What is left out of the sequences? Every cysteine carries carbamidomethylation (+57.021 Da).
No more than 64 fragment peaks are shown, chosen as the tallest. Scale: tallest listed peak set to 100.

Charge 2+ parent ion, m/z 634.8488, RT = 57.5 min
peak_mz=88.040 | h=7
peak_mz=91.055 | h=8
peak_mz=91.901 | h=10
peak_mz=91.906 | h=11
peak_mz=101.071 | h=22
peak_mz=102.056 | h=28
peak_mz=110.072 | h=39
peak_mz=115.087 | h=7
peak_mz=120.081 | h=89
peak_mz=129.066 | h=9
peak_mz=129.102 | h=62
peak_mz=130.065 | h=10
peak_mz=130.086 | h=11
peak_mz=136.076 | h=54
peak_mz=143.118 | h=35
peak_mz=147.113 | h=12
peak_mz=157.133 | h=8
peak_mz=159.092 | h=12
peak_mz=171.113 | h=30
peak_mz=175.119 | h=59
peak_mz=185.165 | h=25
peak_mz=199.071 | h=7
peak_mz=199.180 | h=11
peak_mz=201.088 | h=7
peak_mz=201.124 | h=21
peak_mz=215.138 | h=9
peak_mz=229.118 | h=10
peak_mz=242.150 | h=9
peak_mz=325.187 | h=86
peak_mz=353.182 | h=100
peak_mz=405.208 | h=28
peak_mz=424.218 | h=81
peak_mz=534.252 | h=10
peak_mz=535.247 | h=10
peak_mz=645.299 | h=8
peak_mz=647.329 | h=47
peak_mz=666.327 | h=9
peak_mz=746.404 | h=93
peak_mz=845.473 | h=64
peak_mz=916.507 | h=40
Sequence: [Gln->pyro-Glu]-QAGLAVVLETER
Assignment confidence: high
Modifications: cyclisation to pyroglutamate on the N-terminus
Elemental formula: C55H93N15O19
Explained intensity: 62%
Backbone bonds with an ion: 7 of 11
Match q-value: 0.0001
Species: Homo sapiens
Precursor neutral mass: 1267.683 Da
Peak assignments: 353.182 is b4, 746.404 is y6, 325.187 is a4, 424.218 is b5, 845.473 is y7, 175.119 is y1, 647.329 is y5, 916.507 is y8, 143.118 is internal GL-CO, 171.113 is internal GL, 405.208 is y3, 102.056 is immonium E, 101.071 is immonium Q, 534.252 is y4, 242.150 is internal AGL, 129.066 is internal AG

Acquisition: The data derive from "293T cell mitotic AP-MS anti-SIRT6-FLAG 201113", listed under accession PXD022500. The biological source of the sample is Homo sapiens. Recorded for this sample: strain: HEK293T; material: cells; treatment: paclitaxel (mitotic arrest); time: mitosis; medium: DMEM with 10% fetal bovine serum; extract: anti-FLAG immunoprecipitation, in-gel digest. The protease here was trypsin. The mass spectrometer used was Q Exactive HF, with HCD as the fragmentation method.